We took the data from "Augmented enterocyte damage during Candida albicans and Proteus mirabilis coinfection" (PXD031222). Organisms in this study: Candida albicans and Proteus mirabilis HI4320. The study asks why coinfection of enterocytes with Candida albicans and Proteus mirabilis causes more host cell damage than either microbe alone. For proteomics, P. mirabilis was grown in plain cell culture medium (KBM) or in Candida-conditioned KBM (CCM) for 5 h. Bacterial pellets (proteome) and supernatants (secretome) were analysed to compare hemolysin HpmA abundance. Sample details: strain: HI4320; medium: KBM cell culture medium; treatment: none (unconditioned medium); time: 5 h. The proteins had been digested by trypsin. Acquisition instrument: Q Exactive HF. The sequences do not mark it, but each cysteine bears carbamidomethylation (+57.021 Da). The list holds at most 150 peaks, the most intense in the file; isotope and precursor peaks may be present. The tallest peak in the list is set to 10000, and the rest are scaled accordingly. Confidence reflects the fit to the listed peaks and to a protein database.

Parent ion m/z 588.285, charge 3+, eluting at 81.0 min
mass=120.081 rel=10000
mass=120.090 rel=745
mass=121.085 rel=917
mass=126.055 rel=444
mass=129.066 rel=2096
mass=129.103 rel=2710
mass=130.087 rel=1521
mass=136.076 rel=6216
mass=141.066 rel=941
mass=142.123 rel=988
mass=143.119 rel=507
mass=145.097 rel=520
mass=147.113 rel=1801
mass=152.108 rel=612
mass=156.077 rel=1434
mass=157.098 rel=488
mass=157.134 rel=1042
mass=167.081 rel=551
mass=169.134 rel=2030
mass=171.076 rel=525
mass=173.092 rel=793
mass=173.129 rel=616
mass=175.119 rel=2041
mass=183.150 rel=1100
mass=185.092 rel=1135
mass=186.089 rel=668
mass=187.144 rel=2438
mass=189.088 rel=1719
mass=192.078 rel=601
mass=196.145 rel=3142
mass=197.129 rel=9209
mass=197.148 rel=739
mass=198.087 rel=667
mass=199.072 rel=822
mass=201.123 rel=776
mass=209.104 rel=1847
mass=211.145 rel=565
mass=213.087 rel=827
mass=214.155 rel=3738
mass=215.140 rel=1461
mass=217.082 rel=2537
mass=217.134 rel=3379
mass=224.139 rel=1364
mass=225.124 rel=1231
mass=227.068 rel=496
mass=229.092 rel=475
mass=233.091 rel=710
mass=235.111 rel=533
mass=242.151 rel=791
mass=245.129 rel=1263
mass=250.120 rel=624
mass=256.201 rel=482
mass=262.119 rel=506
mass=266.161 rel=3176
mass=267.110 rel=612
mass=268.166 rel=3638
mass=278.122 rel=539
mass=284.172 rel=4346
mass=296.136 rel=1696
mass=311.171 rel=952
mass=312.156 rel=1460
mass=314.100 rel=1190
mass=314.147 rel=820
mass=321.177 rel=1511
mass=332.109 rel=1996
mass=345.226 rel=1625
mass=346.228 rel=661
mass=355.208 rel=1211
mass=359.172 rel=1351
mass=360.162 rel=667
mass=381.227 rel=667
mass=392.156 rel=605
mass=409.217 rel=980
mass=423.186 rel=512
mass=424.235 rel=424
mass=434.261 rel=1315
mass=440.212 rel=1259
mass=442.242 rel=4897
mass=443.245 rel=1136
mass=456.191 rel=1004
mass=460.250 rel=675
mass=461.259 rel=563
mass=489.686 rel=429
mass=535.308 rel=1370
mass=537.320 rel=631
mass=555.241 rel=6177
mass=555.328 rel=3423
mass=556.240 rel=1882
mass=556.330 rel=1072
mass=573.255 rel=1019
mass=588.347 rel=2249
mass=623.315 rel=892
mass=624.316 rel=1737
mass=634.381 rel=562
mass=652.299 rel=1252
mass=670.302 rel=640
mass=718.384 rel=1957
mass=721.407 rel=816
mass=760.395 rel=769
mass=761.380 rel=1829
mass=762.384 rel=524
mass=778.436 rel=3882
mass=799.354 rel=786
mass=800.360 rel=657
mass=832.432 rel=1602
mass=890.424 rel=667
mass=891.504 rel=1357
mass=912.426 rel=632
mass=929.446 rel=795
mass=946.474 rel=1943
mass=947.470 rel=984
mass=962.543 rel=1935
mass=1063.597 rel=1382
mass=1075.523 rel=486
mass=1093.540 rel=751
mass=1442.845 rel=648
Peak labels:
147.113: y_1 +K
284.172: y_2 +H
355.208: y_3 +A
442.242: y_4 +S
555.328: y_5 +L
718.384: y_6 +Y
832.432: y_7 +N
946.474: y_8 +N
1093.540: y_9 +F
242.151: b_2 +QL
573.255: b_5 +SED
670.302: b_6 +P
129.103: y_1-H2O
130.087: y_1-NH3
266.161: y_2-H2O
424.235: y_4-H2O
537.320: y_5-H2O
929.446: y_8-NH3
1075.523: y_9-H2O
224.139: b_2-H2O
225.124: b_2-NH3
311.171: b_3-H2O
312.156: b_3-NH3
440.212: b_4-H2O
555.241: b_5-H2O
652.299: b_6-H2O
799.354: b_7-H2O
214.155: a_2
296.136: int(SAH)
314.100: int(SED-H2O)
332.109: int(SED)
359.172: int(PFN)
392.156: int(NNY)
409.217: int(LSAH)
120.081: F immonium
136.076: Y immonium
121.085: F immonium M+1
443.245: y_4 M+1
556.240: b_5-H2O M+1
556.330: y_5 M+1
800.360: b_7-H2O M+1
947.470: y_8 M+1
Top candidate: QLSEDPFNNYLSAHK
Posterior probability: 99%
Formula: C78H115N21O26
Calculated monoisotopic mass: 1761.8322 Da
Bonds covered: 11 of 14
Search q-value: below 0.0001
Source protein: 30S ribosomal protein S1 (rpsA, B4ET27)
Location: 435-449
Taxon: Proteus mirabilis
Stretches of unproven order: Q1-L2, S3-D5
Probable co-eluting peptide: ITALGSVTISSK, 2+, precursor 588.85. Ions: b_2 215.140, y_3 321.177, y_4 434.261, y_5 535.308, y_6 634.381, y_7 721.407, y_8 778.436, y_11 1063.597